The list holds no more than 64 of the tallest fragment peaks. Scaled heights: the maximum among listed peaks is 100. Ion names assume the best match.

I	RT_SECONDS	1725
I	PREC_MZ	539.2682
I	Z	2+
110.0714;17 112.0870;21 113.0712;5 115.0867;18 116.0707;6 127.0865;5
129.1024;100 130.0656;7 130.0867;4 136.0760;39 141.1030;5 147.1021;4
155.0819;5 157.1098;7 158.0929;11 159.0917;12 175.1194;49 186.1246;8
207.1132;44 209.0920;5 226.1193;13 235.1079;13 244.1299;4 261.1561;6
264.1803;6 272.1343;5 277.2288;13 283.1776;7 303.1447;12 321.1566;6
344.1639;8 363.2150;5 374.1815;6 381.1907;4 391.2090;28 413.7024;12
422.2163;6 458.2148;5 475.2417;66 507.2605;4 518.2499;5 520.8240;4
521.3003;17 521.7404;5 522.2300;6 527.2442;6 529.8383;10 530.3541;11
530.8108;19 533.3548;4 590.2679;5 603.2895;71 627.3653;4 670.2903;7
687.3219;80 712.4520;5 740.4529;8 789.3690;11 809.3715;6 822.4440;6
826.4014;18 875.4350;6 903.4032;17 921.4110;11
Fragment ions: {"175.12": "y1 +R", "475.24": "y3 +WN", "590.27": "y4 +D", "687.32": "y5 +P", "344.16": "y5++", "422.22": "y6++ +R", "235.11": "b2 +AY", "391.21": "b3 +R", "603.29": "b5 +PD", "789.37": "b6 +W", "903.40": "b7 +N", "157.11": "y1-H2O", "158.09": "y1-NH3", "272.13": "y2-NH3", "458.21": "y3-NH3", "670.29": "y5-NH3", "826.40": "y6-NH3", "413.70": "y6-NH3++", "374.18": "b3-NH3", "207.11": "a2", "363.22": "a3", "112.09": "imm R-NH3", "136.08": "imm Y", "159.09": "imm W"}
Proposed sequence: AYRPDWNR (0.99)
Modified residues: none; Elemental formula: C48H68N16O13; Precursor error: +6.2 ppm; Matched intensity: 58%; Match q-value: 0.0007; Source protein: Selenoprotein M (SELENOM, Q8WWX9); Taxon: Homo sapiens; Precursor neutral mass: 1076.522 Da

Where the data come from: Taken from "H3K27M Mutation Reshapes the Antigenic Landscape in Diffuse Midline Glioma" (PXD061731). The material is from Homo sapiens. The sample: strain: BT245; material: cells; genotype: H3K27M knockout (mutant H3F3A allele disrupted); health: diffuse midline glioma, H3K27-altered; treatment: untreated; medium: tumour stem medium; extract: HLA class I immunoprecipitation (W6/32). The experiment did not involve protease digestion of the sample. For these measurements the instrument was Orbitrap Exploris 480 and fragmentation was done by HCD.